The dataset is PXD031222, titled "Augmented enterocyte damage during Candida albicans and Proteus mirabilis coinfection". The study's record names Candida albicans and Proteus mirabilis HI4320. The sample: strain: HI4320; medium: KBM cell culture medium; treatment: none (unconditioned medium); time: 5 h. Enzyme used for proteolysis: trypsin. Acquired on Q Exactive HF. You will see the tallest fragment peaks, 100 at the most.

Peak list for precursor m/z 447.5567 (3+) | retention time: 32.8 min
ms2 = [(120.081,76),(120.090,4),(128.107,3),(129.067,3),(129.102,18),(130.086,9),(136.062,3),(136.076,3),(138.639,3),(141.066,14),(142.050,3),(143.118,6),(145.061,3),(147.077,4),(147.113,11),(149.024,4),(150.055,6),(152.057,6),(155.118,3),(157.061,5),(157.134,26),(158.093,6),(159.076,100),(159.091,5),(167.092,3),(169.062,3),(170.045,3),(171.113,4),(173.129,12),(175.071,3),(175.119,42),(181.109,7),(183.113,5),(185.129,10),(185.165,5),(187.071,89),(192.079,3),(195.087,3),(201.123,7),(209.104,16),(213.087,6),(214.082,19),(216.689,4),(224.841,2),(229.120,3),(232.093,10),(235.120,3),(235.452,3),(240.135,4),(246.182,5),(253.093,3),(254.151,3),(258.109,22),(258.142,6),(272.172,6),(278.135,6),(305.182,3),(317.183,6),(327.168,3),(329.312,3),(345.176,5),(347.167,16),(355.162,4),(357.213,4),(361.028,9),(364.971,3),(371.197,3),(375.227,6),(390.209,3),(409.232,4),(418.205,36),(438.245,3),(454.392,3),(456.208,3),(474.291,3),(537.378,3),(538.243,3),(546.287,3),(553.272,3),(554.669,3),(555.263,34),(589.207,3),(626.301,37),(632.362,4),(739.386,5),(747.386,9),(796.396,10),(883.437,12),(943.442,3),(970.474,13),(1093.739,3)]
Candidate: DAALSSGLAHAGDR
Estimated probability: 0.99
Molecular formula: C54H89N19O21; Monoisotopic mass: 1339.6480 Da; Precursor error: +0.2 ppm; Intensity explained: 62%; Backbone bonds with an ion: 10 of 13; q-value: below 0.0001; Observed mass: 1339.648 Da; Stretches of unproven order: D1-A2, S6-G7, G12-D13
Annotated peaks: AG internal (129.067), GL-CO internal (143.118), SG internal (145.061), SS-CO internal (147.077), SS-H2O internal (157.061), AL-CO internal (157.134), y1-NH3 (158.093), a2 (159.076), b2-H2O (169.062), GL internal (171.113), LS-CO internal (173.129), SS internal (175.071), y1 (175.119), AH-CO internal (181.109), LS-H2O internal (183.113), AL internal (185.129), b2 (187.071), LS internal (201.123), AH internal (209.104), SSG-H2O internal (214.082), SSG internal (232.093), b3 (258.109), y5++ (278.135), LSSG internal (345.176), y3 (347.167), b4 (371.197), y4 (418.205), y5 (555.263), y6 (626.301), y7 (739.386), y9 (883.437), y10 (970.474)